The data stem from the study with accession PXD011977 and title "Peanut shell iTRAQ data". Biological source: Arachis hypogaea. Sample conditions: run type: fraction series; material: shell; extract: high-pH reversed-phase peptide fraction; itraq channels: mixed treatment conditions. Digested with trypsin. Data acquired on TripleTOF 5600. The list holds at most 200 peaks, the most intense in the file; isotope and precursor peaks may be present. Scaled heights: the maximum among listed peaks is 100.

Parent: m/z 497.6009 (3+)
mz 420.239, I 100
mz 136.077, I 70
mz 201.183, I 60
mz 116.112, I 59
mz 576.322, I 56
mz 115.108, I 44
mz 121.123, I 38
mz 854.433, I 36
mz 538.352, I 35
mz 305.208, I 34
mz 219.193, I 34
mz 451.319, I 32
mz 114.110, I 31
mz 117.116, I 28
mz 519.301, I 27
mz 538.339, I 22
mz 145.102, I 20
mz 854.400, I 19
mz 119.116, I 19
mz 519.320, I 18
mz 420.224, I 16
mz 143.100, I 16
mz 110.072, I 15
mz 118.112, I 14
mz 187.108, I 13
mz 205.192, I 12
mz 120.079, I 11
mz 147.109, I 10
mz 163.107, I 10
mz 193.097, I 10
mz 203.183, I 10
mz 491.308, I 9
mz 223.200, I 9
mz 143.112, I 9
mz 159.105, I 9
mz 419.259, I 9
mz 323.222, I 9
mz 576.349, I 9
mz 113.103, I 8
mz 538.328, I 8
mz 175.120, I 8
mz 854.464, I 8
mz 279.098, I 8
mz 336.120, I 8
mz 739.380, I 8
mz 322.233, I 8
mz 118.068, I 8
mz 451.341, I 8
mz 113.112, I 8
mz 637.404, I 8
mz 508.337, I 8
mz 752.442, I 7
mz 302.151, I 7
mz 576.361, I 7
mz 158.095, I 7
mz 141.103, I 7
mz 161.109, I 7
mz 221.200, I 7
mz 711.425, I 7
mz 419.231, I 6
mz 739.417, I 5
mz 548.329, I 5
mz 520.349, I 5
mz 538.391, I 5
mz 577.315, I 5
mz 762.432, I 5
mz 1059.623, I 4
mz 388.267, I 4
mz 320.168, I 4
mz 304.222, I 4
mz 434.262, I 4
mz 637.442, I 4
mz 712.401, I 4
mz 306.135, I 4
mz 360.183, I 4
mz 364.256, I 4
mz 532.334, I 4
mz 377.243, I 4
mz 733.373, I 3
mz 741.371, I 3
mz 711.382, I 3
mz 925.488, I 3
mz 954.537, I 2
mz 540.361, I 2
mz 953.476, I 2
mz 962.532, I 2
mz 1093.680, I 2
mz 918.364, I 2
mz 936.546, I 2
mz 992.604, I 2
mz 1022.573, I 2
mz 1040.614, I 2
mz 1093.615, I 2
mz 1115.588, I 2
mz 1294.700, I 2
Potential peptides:
1. (+304.21)-DVGYDVSK(+304.21), probability 99%
Formula: C52[13C]14H107N15[15N]2O21
Theoretical neutral mass: 1489.8238 Da
Matched intensity: 49%
Bond coverage: 7 of 7
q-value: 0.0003
Neutral mass: 1489.781 Da
Annotation:
reporter	113.103
reporter	113.112
reporter	114.110
reporter	115.108
reporter	116.112
reporter	117.116
reporter	118.112
reporter	119.116
imm(Y)	136.077
internal GYD	336.120
b1	420.239
y1	451.319
a2	491.308
b2	519.301
y2-H2O	520.349
y2	538.352
a3	548.329
b3	576.322
y3	637.404
b4	739.380
y4	752.442
b5	854.433
a6	925.488
b6	953.476
y6-H2O	954.537